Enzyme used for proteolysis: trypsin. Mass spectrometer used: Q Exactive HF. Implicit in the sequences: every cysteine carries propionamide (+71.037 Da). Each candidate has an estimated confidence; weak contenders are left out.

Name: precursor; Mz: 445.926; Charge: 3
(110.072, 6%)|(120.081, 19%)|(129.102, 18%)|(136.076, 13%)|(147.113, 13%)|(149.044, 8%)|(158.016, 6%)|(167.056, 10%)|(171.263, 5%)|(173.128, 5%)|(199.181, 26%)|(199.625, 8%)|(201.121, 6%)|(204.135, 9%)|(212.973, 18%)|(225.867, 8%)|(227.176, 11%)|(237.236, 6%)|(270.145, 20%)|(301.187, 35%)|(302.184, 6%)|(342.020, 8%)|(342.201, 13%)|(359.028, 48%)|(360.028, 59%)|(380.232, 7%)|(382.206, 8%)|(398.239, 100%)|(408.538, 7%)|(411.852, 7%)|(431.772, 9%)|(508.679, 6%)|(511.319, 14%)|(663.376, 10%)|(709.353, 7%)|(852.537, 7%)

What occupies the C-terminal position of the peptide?
K = lysine.

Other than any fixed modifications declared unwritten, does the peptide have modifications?
No, none to report.

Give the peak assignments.
147.113: y1, 204.135: y2, 301.187: y3, 398.239: y4, 199.625: y4++, 511.319: y5, 227.176: b2, 342.201: b3, 129.102: y1-H2O, 709.353: b7-NH3, 199.181: a2

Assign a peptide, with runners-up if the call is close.
ILDVNGNVLPPGK
Chance of being right: 0.99
Other possibilities: -